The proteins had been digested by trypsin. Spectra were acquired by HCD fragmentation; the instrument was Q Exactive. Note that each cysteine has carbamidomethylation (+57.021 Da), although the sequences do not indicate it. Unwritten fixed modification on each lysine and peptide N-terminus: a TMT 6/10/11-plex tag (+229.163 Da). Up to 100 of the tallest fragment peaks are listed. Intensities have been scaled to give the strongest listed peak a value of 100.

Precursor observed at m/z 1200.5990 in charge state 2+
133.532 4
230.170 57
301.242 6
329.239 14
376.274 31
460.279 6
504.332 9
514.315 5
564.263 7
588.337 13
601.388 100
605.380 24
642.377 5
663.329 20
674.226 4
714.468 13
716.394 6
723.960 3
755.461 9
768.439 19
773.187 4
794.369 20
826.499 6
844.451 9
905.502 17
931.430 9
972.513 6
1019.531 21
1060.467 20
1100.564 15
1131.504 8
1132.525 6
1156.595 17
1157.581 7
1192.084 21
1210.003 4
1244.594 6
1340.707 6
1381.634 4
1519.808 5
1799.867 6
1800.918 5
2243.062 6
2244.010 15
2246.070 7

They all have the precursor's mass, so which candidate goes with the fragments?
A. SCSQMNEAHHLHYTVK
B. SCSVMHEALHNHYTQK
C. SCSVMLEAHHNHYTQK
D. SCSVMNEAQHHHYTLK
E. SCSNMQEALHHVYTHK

B, that is, SCSVMHEALHNHYTQK. Matching the b and y ions to the spectrum gives 2 for A, 16 for B, 12 for C, 4 for D and 2 for E.

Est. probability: 99%
Fragment annotation: 376.274 y1, 504.332 y2, 605.380 y3, 768.439 y4, 905.502 y5, 1019.531 y6, 1156.595 y7, 1340.707 y9, 564.263 b3, 663.329 b4, 794.369 b5, 931.430 b6, 1060.467 b7, 1131.504 b8, 1244.594 b9, 1381.634 b10, 1192.084 p-NH3++, 230.170 whole tag